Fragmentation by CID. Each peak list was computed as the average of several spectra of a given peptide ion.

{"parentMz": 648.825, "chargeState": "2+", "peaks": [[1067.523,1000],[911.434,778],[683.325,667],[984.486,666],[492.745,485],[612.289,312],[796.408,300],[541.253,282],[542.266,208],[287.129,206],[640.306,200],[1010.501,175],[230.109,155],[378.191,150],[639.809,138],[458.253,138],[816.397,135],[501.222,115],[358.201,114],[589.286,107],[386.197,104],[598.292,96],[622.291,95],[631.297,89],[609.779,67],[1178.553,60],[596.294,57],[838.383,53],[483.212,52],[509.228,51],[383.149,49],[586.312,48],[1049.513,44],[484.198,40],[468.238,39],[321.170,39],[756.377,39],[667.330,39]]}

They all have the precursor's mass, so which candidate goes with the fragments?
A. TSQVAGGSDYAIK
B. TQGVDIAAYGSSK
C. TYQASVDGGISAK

Option B: TQGVDIAAYGSSK. The b and y ion matches total 1 for A, 15 for B and 1 for C.

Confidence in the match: 0.99
Interpreted peaks: [(230.109, "b2"), (287.129, "b3"), (321.170, "y3"), (358.201, "a4"), (378.191, "y4"), (386.197, "b4"), (483.212, "b5-H2O"), (484.198, "b5-NH3"), (501.222, "b5"), (541.253, "y5"), (589.286, "y12-H2O²⁺"), (596.294, "b6-H2O"), (598.292, "y12²⁺"), (612.289, "y6"), (639.809, "prec-H2O²⁺"), (640.306, "prec-NH3²⁺"), (667.330, "b7-H2O"), (683.325, "y7"), (756.377, "b8"), (796.408, "y8"), (911.434, "y9"), (1010.501, "y10"), (1049.513, "y11-H2O"), (1067.523, "y11"), (1178.553, "y12-NH3")]